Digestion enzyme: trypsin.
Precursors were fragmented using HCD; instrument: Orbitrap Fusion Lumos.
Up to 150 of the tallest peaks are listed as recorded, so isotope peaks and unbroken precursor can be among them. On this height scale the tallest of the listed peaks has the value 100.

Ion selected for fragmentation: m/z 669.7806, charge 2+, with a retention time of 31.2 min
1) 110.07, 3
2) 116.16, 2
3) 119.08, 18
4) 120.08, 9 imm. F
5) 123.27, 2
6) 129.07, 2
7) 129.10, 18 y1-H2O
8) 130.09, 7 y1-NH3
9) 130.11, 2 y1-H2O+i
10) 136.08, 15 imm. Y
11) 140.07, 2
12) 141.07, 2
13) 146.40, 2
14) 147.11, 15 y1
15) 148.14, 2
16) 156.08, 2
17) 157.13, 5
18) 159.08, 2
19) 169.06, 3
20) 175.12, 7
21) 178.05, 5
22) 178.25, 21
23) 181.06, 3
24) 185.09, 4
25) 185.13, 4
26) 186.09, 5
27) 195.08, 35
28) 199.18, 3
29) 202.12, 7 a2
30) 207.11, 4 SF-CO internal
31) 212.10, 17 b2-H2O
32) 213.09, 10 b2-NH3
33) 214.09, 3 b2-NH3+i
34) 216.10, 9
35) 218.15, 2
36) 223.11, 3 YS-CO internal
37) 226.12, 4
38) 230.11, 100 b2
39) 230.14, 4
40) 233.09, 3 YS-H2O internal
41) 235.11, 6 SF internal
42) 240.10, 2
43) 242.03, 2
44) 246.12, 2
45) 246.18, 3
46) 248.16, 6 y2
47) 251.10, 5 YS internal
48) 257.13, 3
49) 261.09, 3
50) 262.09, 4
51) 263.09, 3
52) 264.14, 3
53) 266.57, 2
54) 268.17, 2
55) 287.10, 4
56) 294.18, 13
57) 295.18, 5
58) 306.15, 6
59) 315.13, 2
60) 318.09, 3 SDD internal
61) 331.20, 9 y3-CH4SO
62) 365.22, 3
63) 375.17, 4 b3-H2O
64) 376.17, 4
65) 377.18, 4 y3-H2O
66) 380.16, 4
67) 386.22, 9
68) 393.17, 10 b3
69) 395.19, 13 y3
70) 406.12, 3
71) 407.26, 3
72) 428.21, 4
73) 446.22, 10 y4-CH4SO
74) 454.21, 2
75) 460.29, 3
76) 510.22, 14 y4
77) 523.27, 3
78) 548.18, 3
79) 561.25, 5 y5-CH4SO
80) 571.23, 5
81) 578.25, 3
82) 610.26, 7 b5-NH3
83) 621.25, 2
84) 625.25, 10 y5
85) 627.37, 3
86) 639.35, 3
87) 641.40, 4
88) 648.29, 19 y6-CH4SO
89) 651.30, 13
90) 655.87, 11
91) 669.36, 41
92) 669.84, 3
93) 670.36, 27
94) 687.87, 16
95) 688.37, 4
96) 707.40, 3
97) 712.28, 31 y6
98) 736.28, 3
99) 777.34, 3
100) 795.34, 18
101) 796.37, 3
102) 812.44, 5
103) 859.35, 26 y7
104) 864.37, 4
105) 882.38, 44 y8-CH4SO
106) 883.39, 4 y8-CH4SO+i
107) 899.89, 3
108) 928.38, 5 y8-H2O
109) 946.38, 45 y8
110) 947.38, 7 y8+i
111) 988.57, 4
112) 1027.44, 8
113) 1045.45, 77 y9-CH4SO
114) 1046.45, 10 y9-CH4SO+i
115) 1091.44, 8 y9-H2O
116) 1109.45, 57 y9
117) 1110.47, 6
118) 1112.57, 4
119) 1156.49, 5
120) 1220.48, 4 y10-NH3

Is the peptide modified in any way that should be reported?
Yes, list oxidation on M9.

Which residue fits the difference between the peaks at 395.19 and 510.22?
Spacing 115.03 -> aspartate (D), residue mass 115.03.

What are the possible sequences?
TQYSFSDDM[+15.9949]TK [confident]

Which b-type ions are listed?
b2 and b3.